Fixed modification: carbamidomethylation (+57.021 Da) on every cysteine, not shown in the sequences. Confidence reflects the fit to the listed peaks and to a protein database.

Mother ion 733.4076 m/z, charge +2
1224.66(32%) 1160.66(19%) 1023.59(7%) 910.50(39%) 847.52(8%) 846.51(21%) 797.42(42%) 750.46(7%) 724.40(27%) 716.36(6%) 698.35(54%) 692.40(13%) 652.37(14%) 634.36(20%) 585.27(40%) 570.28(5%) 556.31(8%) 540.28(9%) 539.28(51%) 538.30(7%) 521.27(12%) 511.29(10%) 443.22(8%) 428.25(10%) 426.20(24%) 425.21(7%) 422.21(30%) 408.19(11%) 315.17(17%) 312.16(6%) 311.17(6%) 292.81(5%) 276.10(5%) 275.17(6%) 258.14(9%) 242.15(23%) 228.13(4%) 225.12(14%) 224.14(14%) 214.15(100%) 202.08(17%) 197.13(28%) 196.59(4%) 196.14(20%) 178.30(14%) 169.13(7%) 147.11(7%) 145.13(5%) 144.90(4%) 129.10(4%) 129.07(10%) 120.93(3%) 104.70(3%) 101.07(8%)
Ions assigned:
a1 101.07
y1-H2O 129.10
y1 147.11
int(SN) 202.08
a2 214.15
b2-H2O 224.14
b2-NH3 225.12
int(NL) 228.13
b2 242.15
y2-NH3 258.14
y2 275.17
int(M(+15.99)Q) 276.10
b3-H2O 311.17
b3-NH3 312.16
int(ISN) 315.17
y3 422.21
b4-H2O 425.21
b4-NH3 426.20
int(ISNL) 428.25
b4 443.22
y4-CH4SO 521.27
b5-NH3 539.28
b5 556.31
y4 585.27
y5-CH4SO 634.36
b6-NH3 652.37
y5 698.35
parent-H2O++ 724.40
y6 797.42
y7-CH4SO 846.51
y7 910.50
y8 1023.59
y10-CH4SO 1160.66
y10 1224.66
Potential peptides:
#1 QISNLLVLYM(+15.99)QK: almost certain
PTMs: oxidation on M10
Formula: C66H112N16O19S
Precursor mass error: -0.3 ppm
Share of listed intensity explained: 80%
Bonds covered: 9 of 11
Observed mass: 1464.801 Da
Order not fixed by the main ion series: Q1-I2, S3-N4

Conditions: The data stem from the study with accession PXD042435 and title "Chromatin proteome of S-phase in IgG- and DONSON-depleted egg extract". Sampled organism(s): Xenopus laevis. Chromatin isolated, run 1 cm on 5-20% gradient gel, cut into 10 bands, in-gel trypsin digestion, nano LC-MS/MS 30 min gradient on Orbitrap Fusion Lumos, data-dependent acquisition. Sample details: material: egg extract replicating chromatin; fraction: band 06. Proteins were cut into peptides with trypsin. Data acquired on Orbitrap Fusion Lumos.